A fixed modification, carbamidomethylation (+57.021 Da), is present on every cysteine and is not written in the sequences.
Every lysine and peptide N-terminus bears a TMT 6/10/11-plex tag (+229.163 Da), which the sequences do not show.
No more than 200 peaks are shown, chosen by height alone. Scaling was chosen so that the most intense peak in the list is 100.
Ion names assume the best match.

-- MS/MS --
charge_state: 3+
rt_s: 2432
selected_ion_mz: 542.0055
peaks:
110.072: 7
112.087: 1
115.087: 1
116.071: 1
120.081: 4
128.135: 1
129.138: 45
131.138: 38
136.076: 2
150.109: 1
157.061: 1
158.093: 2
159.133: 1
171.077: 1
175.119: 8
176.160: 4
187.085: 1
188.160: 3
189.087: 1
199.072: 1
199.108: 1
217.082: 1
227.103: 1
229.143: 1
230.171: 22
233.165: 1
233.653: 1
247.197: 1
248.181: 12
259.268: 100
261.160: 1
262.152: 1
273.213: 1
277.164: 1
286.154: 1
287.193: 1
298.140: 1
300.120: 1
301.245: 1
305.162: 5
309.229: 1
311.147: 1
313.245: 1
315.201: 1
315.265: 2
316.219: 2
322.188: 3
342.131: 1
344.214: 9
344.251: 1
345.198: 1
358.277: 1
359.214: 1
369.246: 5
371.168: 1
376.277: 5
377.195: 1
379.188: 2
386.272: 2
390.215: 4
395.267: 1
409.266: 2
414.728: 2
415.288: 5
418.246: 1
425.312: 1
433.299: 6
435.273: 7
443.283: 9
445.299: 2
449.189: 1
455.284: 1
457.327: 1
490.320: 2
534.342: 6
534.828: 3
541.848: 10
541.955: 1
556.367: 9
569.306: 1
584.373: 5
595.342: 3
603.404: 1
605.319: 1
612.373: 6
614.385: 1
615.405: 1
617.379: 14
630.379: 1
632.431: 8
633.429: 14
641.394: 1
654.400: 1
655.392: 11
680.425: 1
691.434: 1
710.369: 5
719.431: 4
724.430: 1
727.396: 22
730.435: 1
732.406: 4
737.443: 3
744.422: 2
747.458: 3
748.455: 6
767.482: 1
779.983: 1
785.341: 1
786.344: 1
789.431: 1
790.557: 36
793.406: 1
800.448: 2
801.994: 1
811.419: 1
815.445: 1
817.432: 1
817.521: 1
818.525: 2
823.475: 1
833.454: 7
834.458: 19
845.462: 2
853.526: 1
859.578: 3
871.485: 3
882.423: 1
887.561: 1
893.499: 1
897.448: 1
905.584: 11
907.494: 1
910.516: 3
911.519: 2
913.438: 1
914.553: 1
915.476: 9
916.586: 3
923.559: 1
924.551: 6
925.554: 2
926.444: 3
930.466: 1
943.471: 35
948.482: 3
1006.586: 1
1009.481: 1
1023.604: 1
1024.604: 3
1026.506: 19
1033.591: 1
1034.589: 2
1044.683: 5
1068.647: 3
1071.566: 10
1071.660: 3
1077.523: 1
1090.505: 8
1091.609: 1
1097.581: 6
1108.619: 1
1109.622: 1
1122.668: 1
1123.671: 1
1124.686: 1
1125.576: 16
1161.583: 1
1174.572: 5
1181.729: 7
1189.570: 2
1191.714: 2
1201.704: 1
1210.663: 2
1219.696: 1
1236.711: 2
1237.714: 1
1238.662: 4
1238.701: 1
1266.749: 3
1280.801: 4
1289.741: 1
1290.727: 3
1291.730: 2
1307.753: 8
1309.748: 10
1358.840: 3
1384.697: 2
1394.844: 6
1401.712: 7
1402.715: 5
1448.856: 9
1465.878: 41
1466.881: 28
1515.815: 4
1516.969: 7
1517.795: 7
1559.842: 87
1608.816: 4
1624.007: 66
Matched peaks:
376.277	y1 +K
433.299	y2 +G
790.557	y3 +K
905.584	y4 +N(deam)
1068.647	y5 +Y
534.828	y5++
1181.729	y6 +L
1280.801	y7 +V
344.214	b1 +N
443.283	b2 +V
556.367	b3 +L
719.431	b4 +Y
834.458	b5 +N(deam)
1191.714	b6 +K
817.432	b5-NH3
316.219	a1
415.288	a2
691.434	a4
1624.007	p
136.076	imm. Y
230.171	tag ion
128.135	reporter ion
129.138	reporter ion
131.138	reporter ion
Candidate sequences:
1. NVLYN(deam)KGK | confident
Mods: deamidation on N5; Precursor error: -1.1 ppm; Intensity explained: 28%; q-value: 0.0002; Species: Bacillus subtilis; Precursor neutral mass: 1622.995 Da

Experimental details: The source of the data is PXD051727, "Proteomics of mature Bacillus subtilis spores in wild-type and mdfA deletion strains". The analysed material came from Bacillus subtilis PY79. Recorded for this sample: strain: PY79; material: mature spores; extract: high pH reversed-phase peptide fraction; fraction: 6. Proteins were digested with trypsin. Note that the instrument was Orbitrap Fusion.